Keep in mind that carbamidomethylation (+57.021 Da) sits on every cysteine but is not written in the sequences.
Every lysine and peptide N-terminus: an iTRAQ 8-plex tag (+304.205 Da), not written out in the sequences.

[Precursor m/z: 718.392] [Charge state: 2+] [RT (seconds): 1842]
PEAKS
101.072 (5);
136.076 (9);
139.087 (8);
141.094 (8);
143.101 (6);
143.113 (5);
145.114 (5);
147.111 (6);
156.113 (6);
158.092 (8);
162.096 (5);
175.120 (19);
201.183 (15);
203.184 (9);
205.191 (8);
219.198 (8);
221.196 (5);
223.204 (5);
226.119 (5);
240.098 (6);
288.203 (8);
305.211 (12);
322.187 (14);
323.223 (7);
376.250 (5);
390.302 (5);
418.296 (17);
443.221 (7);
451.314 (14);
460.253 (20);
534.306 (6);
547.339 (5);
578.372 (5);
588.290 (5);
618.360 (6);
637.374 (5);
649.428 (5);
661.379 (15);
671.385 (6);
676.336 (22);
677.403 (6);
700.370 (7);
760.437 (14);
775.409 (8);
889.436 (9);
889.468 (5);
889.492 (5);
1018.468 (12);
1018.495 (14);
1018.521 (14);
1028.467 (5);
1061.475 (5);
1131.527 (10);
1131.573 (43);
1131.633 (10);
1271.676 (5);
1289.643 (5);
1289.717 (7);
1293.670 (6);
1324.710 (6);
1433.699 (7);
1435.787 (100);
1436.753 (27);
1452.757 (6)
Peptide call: IENVPQEFR
Posterior probability: 0.99
Modifications: only the fixed ones
Molecular formula: C57[13C]7H102N17[15N]O19
Theoretical neutral mass: 1434.7774 Da
Explained intensity: 38%
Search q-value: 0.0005
Protein: IF rod domain-containing protein (SYNM, A0ABI7WH75)
Protein's organism: Felis catus
Observed mass: 1434.769 Da
Residues the ladder does not order: P5-E7
Labelled peaks: 175.12 is y1, 322.19 is y2, 676.34 is y5, 775.41 is y6, 1018.50 is y8, 418.30 is b1, 547.34 is b2, 661.38 is b3, 760.44 is b4, 158.09 is y1-NH3, 390.30 is a1, 1435.79 is prec, 101.07 is imm Q, 305.21 is whole tag

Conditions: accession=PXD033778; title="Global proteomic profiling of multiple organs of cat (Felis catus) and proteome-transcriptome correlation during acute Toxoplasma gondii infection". organism=Felis catus. The sample: time: 7 days post-infection. The protein sample was treated with trypsin for digestion. Acquisition was done on TripleTOF 5600.